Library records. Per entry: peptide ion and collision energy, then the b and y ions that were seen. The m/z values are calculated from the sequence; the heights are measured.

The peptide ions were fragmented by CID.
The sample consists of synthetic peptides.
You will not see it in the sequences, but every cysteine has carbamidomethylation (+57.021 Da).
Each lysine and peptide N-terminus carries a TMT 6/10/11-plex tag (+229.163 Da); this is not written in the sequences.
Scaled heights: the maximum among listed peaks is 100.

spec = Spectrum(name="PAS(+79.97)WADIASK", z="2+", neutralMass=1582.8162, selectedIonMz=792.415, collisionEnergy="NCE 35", peaks=[(376.276,72,"y1"),(398.260,17,"b2"),(417.250,4,"y6++"),(463.308,23,"y2"),(510.290,6,"y7++"),(534.345,28,"y3"),(593.789,4,"y8++"),(629.308,6,"y9++"),(647.429,100,"y4"),(751.338,26,"b4"),(762.456,36,"y5"),(822.375,21,"b5"),(833.493,26,"y6"),(937.402,51,"b6"),(1019.572,74,"y7"),(1050.486,15,"b7"),(1121.523,11,"b8"),(1186.571,9,"y8"),(1208.555,49,"b9"),(1257.608,11,"y9")])

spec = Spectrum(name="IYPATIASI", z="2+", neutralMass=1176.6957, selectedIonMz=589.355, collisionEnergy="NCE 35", peaks=[(219.134,36,"y2"),(290.171,29,"y3"),(343.254,14,"b1"),(403.255,14,"y4"),(504.303,7,"y5"),(506.318,21,"b2"),(672.393,14,"y7"),(674.407,14,"b4"),(775.455,36,"b5"),(888.539,93,"b6"),(959.576,100,"b7")])

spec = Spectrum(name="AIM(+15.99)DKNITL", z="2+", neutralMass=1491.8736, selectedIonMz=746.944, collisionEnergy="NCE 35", peaks=[(301.207,21,"b1"),(414.291,19,"b2"),(517.309,9,"b5++"),(540.302,3,"y7++"),(561.327,4,"b3"),(574.331,27,"b6++"),(596.844,5,"y8++"),(630.873,61,"b7++"),(676.354,54,"b4"),(681.397,65,"b8++"),(817.534,100,"y5"),(932.561,9,"y6"),(1033.612,2,"b5"),(1079.597,8,"y7"),(1192.681,7,"y8")])

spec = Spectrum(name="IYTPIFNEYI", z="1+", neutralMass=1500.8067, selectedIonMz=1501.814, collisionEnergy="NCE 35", peaks=[(506.318,16,"b2"),(607.365,48,"b3"),(704.418,1,"b4"),(817.502,38,"b5"),(895.456,21,"y7"),(964.570,37,"b6"),(996.504,6,"y8"),(1078.613,43,"b7"),(1159.567,6,"y9"),(1207.656,100,"b8"),(1370.719,89,"b9")])

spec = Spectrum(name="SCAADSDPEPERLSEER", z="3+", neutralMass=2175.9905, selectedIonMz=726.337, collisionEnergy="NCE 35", peaks=[(304.162,4,"y2"),(508.262,5,"y8++"),(621.310,100,"y10++"),(734.334,4,"b5"),(936.393,35,"b7"),(937.425,17,"b15++"),(1001.947,2,"b16++")])

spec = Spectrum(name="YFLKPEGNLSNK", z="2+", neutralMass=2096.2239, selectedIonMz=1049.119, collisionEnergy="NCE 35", peaks=[(376.276,3,"y1"),(393.234,5,"b1"),(490.319,4,"y2"),(540.302,11,"b2"),(577.351,9,"y3"),(618.873,2,"b6++"),(653.386,11,"b3"),(690.435,5,"y4"),(704.405,2,"b8++"),(722.930,9,"y9++"),(760.948,1,"b9++"),(779.472,4,"y10++"),(804.478,3,"y5"),(853.006,20,"y11++"),(861.499,28,"y6"),(990.542,4,"y7"),(1010.644,89,"b4"),(1087.594,100,"y8"),(1107.697,1,"b5"),(1236.739,17,"b6"),(1293.761,1,"b7"),(1407.804,6,"b8"),(1444.852,15,"y9"),(1520.888,6,"b9"),(1557.937,6,"y10"),(1607.920,3,"b10"),(1705.005,9,"y11"),(1721.963,5,"b11")])

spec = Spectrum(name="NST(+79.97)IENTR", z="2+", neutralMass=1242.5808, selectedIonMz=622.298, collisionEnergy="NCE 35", peaks=[(175.119,1,"y1"),(276.167,7,"y2"),(316.672,2,"y5++"),(344.213,10,"b1"),(390.210,36,"y3"),(431.245,7,"b2"),(519.252,32,"y4"),(612.259,4,"b3"),(632.336,100,"y5"),(725.343,2,"b4"),(813.350,1,"y6"),(854.386,23,"b5"),(900.382,4,"y7"),(968.429,9,"b6"),(1069.476,3,"b7")])

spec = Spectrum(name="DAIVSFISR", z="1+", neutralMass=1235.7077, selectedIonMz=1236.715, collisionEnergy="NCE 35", peaks=[(416.234,4,"b2"),(529.318,9,"b3"),(609.336,2,"y5"),(628.387,9,"b4"),(708.404,1,"y6"),(715.419,8,"b5"),(821.488,1,"y7"),(862.487,12,"b6"),(892.525,100,"y8"),(975.571,16,"b7"),(1062.603,12,"b8")])

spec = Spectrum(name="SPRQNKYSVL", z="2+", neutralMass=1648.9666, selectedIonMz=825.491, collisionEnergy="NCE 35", peaks=[(317.202,7,"b1"),(318.202,2,"y3"),(570.356,5,"b3"),(585.361,17,"b6++"),(618.867,1,"y8++"),(666.893,18,"b7++"),(667.393,37,"y9++"),(698.415,5,"b4"),(710.409,76,"b8++"),(759.943,100,"b9++"),(812.458,5,"b5"),(838.524,5,"y5"),(952.567,4,"y6"),(1080.625,7,"y7"),(1236.726,1,"y8"),(1333.779,9,"y9")])

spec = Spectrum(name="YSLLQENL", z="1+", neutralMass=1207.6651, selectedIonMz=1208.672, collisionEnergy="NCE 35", peaks=[(393.234,10,"b1"),(480.266,19,"b2"),(593.350,42,"b3"),(706.434,60,"b4"),(729.414,1,"y6"),(816.446,3,"y7"),(834.492,74,"b5"),(963.535,100,"b6"),(1077.578,90,"b7")])